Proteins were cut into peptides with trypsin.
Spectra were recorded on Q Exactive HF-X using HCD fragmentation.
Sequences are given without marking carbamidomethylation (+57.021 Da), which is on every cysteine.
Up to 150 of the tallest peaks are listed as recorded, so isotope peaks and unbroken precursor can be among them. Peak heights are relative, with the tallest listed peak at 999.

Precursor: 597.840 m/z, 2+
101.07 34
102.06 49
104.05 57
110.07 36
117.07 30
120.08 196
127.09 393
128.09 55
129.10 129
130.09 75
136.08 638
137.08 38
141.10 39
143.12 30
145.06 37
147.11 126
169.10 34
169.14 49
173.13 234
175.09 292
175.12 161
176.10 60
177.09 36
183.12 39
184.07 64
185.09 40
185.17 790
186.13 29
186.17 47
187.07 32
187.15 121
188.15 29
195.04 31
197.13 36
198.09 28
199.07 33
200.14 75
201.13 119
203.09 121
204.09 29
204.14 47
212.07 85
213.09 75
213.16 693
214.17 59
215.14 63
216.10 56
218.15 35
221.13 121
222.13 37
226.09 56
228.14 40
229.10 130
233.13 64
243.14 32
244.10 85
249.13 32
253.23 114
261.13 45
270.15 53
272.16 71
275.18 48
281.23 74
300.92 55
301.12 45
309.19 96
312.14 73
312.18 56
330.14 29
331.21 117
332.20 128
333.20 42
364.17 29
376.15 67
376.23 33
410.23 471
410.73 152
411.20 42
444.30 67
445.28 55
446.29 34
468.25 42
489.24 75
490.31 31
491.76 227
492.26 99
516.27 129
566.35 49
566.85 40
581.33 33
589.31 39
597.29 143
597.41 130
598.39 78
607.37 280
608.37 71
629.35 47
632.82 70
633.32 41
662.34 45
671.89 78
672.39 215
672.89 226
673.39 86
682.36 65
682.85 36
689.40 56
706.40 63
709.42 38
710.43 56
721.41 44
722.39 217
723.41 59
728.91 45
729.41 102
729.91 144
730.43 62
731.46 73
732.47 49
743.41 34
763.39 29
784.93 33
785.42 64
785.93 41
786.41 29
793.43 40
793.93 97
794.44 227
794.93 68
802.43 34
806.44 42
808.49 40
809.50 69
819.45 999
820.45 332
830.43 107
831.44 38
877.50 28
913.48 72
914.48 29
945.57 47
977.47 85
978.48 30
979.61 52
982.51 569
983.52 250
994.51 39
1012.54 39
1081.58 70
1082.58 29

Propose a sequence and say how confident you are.
IVYPDYIGVR (confidence 0.99)

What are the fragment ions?
175.12 y1+, 331.21 y3+, 444.30 y4+, 607.37 y5+, 722.39 y6+, 819.45 y7+, 410.23 y7++, 982.51 y8+, 491.76 y8++, 1081.58 y9+, 213.16 b2+, 376.23 b3+, 185.17 a2+, 185.09 internal PD-CO, 213.09 internal PD, 233.13 internal YP-CO, 261.13 internal YP, 376.15 internal YPD, 489.24 internal PDYI, 136.08 immonium Y, 137.08 immonium Y M+1, 186.17 a2+ M+1, 214.17 b2+ M+1, 410.73 y7++ M+1, 492.26 y8++ M+1, 608.37 y5+ M+1, 820.45 y7+ M+1, 983.52 y8+ M+1, 1082.58 y9+ M+1
Apparently also in the isolation window: NNTVVSTVM(+15.99)SNLGFHR, 3+, precursor 597.97. Ions: 229.10 b2+, 312.18 y2+, 330.14 b3+, 516.27 y4+, 743.41 y6+, 977.47 y8+